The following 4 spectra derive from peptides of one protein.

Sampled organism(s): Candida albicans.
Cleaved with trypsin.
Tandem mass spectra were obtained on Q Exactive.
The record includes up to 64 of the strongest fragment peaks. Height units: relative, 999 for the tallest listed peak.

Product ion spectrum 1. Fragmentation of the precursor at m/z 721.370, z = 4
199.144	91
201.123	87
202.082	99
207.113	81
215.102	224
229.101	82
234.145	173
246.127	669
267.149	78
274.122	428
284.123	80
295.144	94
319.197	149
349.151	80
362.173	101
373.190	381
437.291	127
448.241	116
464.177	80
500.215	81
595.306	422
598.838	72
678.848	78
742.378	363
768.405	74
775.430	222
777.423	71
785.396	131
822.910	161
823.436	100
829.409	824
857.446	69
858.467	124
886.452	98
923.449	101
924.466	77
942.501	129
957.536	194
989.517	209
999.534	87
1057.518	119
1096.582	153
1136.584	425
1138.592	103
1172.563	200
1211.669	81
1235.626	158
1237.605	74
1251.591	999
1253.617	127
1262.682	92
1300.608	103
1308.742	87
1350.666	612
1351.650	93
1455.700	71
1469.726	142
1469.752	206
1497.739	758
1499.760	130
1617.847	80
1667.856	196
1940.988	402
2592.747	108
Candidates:
1) C[Carbamidomethyl]LVVFSPHRPYLLQDDLSFFETAK	0.99
Assigned peaks:
| m/z | ion |
|---|---|
| 199.144 | VV internal |
| 201.123 | y2-NH3 |
| 246.127 | a2 |
| 267.149 | FF-CO internal |
| 274.122 | b2 |
| 295.144 | FF internal |
| 319.197 | y3 |
| 373.190 | b3 |
| 448.241 | y4 |
| 595.306 | y5 |
| 678.848 | b11++ |
| 742.378 | y6 |
| 785.396 | b7-H2O |
| 829.409 | y7 |
| 942.501 | y8 |
| 1057.518 | y9 |
| 1096.582 | b9 |
| 1300.608 | y11 |
| 1940.988 | b16 |

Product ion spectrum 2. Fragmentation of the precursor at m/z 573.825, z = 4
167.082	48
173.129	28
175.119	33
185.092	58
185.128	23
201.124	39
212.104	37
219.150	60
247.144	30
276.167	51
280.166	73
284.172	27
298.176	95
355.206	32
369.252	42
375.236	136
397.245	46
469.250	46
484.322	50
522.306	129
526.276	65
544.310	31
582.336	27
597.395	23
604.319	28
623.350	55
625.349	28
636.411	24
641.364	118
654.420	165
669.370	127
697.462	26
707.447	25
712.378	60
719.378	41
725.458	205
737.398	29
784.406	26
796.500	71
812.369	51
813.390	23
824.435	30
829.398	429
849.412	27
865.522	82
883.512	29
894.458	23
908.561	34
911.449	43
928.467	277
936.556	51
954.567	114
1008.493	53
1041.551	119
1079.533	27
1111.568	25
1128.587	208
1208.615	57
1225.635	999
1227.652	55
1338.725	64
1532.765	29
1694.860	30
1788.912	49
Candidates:
1) KILELGAASALPSLVC[Carbamidomethyl]SLNHAK	0.99
Assigned peaks:
| m/z | ion |
|---|---|
| 167.082 | PS-H2O internal |
| 185.092 | PS internal |
| 185.128 | AL internal |
| 201.124 | y2-NH3 |
| 280.166 | LPS-H2O internal |
| 298.176 | LPS internal |
| 355.206 | y3 |
| 397.245 | PSLV internal |
| 469.250 | y4 |
| 484.322 | b4 |
| 582.336 | y5 |
| 597.395 | b5 |
| 604.319 | y11-H2O++ |
| 636.411 | b6-H2O |
| 654.420 | b6 |
| 669.370 | y6 |
| 697.462 | a7 |
| 707.447 | b7-H2O |
| 725.458 | b7 |
| 784.406 | y15++ |
| 796.500 | b8 |
| 812.369 | y7-NH3 |
| 829.398 | y7 |
| 865.522 | b9-H2O |
| 883.512 | b9 |
| 911.449 | y8-NH3 |
| 928.467 | y8 |
| 936.556 | b10-H2O |
| 954.567 | b10 |
| 1041.551 | y9 |
| 1111.568 | y10-NH3 |
| 1128.587 | y10 |
| 1208.615 | y11-NH3 |
| 1225.635 | y11 |
| 1338.725 | y12 |

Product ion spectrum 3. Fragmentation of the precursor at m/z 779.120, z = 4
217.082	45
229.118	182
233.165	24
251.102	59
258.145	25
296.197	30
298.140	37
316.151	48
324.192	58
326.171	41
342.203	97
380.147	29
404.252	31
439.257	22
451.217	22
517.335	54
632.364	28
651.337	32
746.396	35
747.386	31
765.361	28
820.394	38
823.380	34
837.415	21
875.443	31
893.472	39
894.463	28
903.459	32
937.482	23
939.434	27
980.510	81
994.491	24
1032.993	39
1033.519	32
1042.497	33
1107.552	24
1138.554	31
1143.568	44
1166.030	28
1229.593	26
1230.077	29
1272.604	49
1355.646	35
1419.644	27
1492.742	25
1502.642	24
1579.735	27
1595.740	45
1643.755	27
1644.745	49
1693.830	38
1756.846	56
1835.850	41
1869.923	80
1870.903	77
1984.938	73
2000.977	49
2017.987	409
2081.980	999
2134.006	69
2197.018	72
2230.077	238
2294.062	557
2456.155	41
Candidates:
1) EVIVTDYPDPDLLSHM[Oxidation]EYSFNDLKEK	0.99
Assigned peaks:
| m/z | ion |
|---|---|
| 217.082 | TD internal |
| 229.118 | b2 |
| 251.102 | YS internal |
| 258.145 | y2-H2O |
| 298.140 | VTD-H2O internal |
| 316.151 | VTD internal |
| 324.192 | b3-H2O |
| 326.171 | PDL internal |
| 342.203 | b3 |
| 380.147 | TDY internal |
| 404.252 | y3 |
| 439.257 | PDLL internal |
| 517.335 | y4 |
| 632.364 | y5 |
| 651.337 | PDPDLL internal |
| 746.396 | y6 |
| 765.361 | y19+++ |
| 820.394 | b7 |
| 893.472 | y7 |
| 980.510 | y8 |
| 1032.993 | y17-NH3++ |
| 1143.568 | y9 |
| 1272.604 | y10 |
| 1355.646 | y11-CH4SO |
| 1419.644 | y11 |
| 1492.742 | y25++ |
| 1579.735 | y13-CH4SO |
| 1643.755 | y13 |
| 1644.745 | y13 isotope |
| 1756.846 | y14 |
| 1869.923 | y15 |
| 1984.938 | y16 |
| 2017.987 | y17-CH4SO |
| 2081.980 | y17 |
| 2134.006 | b18 |
| 2197.018 | y18 |
| 2230.077 | y19-CH4SO |
| 2294.062 | y19 |

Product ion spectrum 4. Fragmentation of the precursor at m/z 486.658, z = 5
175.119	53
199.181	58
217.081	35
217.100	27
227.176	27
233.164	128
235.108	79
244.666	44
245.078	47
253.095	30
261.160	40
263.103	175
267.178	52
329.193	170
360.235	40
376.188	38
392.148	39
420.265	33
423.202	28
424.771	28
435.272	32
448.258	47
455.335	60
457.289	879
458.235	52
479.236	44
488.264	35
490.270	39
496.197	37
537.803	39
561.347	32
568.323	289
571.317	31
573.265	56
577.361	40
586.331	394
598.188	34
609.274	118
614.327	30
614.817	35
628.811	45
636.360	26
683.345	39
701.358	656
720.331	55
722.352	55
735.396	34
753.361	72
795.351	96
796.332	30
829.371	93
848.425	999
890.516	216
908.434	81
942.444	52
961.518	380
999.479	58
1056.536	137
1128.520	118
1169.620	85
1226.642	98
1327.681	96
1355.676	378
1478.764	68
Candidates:
1) VKGYIWGHDLGELLFDEPGRK	0.99
Assigned peaks:
| m/z | ion |
|---|---|
| 199.181 | LL-CO internal |
| 217.081 | DE-CO internal |
| 227.176 | LL internal |
| 233.164 | LF-CO internal |
| 235.108 | FD-CO internal |
| 245.078 | DE internal |
| 253.095 | HD internal |
| 261.160 | LF internal |
| 263.103 | FD internal |
| 267.178 | b3-H2O |
| 360.235 | y3 |
| 376.188 | LFD internal |
| 392.148 | FDE internal |
| 420.265 | a4 |
| 423.202 | GHDL internal |
| 448.258 | b4 |
| 457.289 | y4 |
| 496.197 | WGHD internal |
| 537.803 | y9++ |
| 561.347 | b5 |
| 568.323 | y5-H2O |
| 586.331 | y5 |
| 683.345 | y6-H2O |
| 701.358 | y6 |
| 848.425 | y7 |
| 961.518 | y8 |
| 1056.536 | b9 |
| 1169.620 | b10 |
| 1226.642 | b11 |
| 1327.681 | a12 |
| 1355.676 | b12 |

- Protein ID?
  Protein N-terminal and lysine N-methyltransferase EFM7 (EFM7, Q5A013).

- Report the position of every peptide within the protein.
  KILELGAASALPSLVCSLNHAK (81-102), EVIVTDYPDPDLLSHMEYSFNDLKEK (103-128), VKGYIWGHDLGELLFDEPGRK (138-158), CLVVFSPHRPYLLQDDLSFFETAK (198-221).

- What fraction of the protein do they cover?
  Sequence coverage is 35% (93 of 262 residues).